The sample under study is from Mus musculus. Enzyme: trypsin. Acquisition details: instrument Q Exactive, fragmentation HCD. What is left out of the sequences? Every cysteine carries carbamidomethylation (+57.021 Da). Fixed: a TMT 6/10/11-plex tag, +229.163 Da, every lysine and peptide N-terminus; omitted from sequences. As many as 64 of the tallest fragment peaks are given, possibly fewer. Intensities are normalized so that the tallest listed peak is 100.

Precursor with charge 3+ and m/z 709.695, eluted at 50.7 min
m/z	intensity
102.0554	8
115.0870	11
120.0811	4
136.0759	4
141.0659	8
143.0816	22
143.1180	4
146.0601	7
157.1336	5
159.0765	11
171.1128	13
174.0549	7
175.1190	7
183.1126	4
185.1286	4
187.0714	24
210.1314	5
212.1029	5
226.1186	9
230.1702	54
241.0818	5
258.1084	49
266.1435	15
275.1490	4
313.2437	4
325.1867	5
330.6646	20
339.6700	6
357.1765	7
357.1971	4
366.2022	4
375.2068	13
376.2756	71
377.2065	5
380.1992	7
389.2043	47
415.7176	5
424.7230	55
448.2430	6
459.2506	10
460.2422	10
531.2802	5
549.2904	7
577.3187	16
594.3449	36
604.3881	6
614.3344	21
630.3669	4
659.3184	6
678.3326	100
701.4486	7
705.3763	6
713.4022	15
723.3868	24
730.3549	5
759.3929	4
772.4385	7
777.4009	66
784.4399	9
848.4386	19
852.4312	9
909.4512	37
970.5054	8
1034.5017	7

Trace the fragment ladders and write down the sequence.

The precursor m/z of 709.695 at charge 3+ translates to a neutral mass of 2126.063 Da.

y-ion series, C-terminus onward, starting at 19.018 (water plus a proton):
y1 376.2756: +357.2578 = K(+229.16)
y? 594.3449: +218.0693 = tentatively A + M(+15.99), or M + S, order unknown
y? 723.3868: +129.0419 = E
y? 852.4312: +129.0444 = E
y? 909.4512: +57.0200 = G
What remains between the final y ion and the whole peptide (MH+)? 1217.62 = a gap of unknown composition

The b ions, taken from the N-terminus, build up from a proton (1.007):
b1 377.2065: +376.1992 = M(+15.99) with the terminal +229.16
b2 448.2430: +71.0365 = A
b3 549.2904: +101.0474 = T
b4 678.3326: +129.0422 = E
b5 777.4009: +99.0683 = V
b6 848.4386: +71.0377 = A
b? 1034.5017: +186.0631 = tentatively W, or A + D, or E + G, order unknown

The complement of y 909.4512 lies 184.12 from b 1034.5017: tentatively A + L/I, order unknown

The steps fix M[Oxidation]ATEVA[gap 186.0631][gap 184.12]GEE[gap 218.0693]K, where a mass stands for residues that they leave open.

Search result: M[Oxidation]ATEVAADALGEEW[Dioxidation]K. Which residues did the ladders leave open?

The gap of 186.0631 is AD, calculated 186.064.
The gap of 184.12 is AL, calculated 184.121.
The gap of 218.0693 is W[Dioxidation], calculated 218.069.
Whole peptide: calculated 2126.061 Da, measured 2126.063.

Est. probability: 90%
Identified fragments:
* 102.0554 = imm. E
* 115.0870 = internal AA-CO
* 143.0816 = internal AA
* 143.1180 = internal VA-CO
* 157.1336 = internal AL-CO
* 159.0765 = internal AD-CO
* 171.1128 = internal VA
* 185.1286 = internal AL
* 187.0714 = internal AD
* 230.1702 = intact tag
* 258.1084 = internal AAD
* 357.1765 = internal VAAD
* 376.2756 = y1
* 377.2065 = b1
* 448.2430 = b2
* 531.2802 = b3-H2O
* 549.2904 = b3
* 577.3187 = y2-NH3
* 594.3449 = y2
* 614.3344 = b4-CH4SO
* 678.3326 = b4
* 705.3763 = y3-H2O
* 713.4022 = b5-CH4SO
* 723.3868 = y3
* 759.3929 = b5-H2O
* 777.4009 = b5
* 784.4399 = b6-CH4SO
* 848.4386 = b6
* 852.4312 = y4
* 909.4512 = y5
* 970.5054 = b8-CH4SO
* 1034.5017 = b8